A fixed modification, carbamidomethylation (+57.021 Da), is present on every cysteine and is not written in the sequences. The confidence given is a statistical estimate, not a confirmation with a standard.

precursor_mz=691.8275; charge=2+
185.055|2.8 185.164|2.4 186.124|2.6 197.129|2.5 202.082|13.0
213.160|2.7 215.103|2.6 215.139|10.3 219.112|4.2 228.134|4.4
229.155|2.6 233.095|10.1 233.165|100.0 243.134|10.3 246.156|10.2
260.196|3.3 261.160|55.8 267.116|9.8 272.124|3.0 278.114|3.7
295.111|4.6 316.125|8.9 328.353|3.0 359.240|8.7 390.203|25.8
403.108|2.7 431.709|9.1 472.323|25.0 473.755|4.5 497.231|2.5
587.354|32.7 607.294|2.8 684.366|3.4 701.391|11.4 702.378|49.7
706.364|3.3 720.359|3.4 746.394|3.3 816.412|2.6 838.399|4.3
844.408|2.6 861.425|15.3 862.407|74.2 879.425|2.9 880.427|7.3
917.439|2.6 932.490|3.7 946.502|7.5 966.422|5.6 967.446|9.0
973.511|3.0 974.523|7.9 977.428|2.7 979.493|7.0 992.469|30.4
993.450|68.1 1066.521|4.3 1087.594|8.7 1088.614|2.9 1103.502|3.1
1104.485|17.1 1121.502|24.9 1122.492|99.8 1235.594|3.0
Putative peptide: FLEMCN(deam)DLLAR
Est. probability: 99%
Not ruled out: none
Modifications: deamidation on N6; Calculated monoisotopic mass: 1381.6370 Da; Precursor error: +2.5 ppm; Protein: Heat shock 70 kDa protein 4 (HSPA4, P34932); Protein positions: 306-316; Organism: Homo sapiens; Residues whose order the peaks leave open: F1-L2, A10-R11
Ions assigned: {"215.14": "int(LE-CO)", "233.17": "a2", "243.13": "int(LE)", "246.16": "y2", "261.16": "b2", "359.24": "y3", "390.20": "b3", "431.71": "y7++", "472.32": "y4", "497.23": "y8++", "587.35": "y5", "684.37": "y6-H2O", "702.38": "y6", "844.41": "y7-H2O", "862.41": "y7", "993.45": "y8", "1104.49": "y9-H2O", "1122.49": "y9"}

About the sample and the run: Source organism: Homo sapiens. Experimental condition: run type: fraction series; material: cell lysate tryptic digest; method: 2D SCX-RP UHPLC-MS/MS, long gradients; fraction: SCX 20 mM salt step. Proteolysis was carried out with trypsin. The data were collected using HCD fragmentation.